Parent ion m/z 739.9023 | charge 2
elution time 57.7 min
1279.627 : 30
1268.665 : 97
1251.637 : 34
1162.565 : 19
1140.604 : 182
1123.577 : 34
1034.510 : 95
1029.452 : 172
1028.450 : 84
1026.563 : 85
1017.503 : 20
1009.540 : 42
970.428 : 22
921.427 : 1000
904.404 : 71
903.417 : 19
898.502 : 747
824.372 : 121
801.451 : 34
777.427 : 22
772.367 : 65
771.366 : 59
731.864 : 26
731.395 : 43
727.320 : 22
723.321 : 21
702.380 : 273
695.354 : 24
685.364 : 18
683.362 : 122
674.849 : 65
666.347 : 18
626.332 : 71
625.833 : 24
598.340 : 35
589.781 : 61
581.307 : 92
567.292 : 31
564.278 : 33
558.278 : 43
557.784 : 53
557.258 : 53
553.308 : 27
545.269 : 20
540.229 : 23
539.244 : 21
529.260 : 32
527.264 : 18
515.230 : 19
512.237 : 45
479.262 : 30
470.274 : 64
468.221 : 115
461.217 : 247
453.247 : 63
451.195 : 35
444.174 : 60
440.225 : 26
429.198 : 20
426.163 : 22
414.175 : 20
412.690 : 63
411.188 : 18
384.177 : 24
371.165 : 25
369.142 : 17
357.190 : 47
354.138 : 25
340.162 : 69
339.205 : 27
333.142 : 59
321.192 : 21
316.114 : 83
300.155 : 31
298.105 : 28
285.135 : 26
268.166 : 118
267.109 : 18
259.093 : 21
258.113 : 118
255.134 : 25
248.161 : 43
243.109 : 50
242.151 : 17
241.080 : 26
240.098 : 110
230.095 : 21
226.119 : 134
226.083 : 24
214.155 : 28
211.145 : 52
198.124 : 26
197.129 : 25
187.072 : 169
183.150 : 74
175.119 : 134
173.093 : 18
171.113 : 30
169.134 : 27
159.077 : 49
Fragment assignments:
- y1, 175.119
- a2, 183.150
- b2, 211.145
- b3-18, 321.192
- b3, 339.205
- int(PQN), 340.162
- b4, 453.247
- int(PQNQ), 468.221
- a5, 553.308
- b5-17, 564.278
- b5, 581.307
- y11-18^2+, 625.833
- y12-17^2+, 674.849
- y12^2+, 683.362
- y6, 702.380
- parent-17^2+, 731.395
- b7, 777.427
- y7, 801.451
- y8, 898.502
- y9-17, 1009.540
- y9, 1026.563
- y10-17, 1123.577
- y10, 1140.604
- y11-17, 1251.637
- y11, 1268.665
Proposed peptide: LPQNQPVPSTLER
Reliability: near certain
Alternative assignments: none
Precursor mass error: +0.8 ppm
Explained intensity: 36%
Bond coverage: 8 of 12
Further peaks fit a co-eluting peptide: GEEQLPPC(cam)GSTFR [z=2] - b2 187.072, b3 316.114, b4 444.174, b5 557.258, y5 567.292, y6 727.320, y7 824.372, y8 921.427, y9 1034.510, y10 1162.565

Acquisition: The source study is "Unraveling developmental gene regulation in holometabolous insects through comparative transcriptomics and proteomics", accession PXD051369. Sample from Bombyx mori. Sample details: material: whole animal; time: pupa, day 3 post-pupation; stage: pupa. Proteolysis: trypsin. These are HCD spectra acquired on Orbitrap Exploris 480.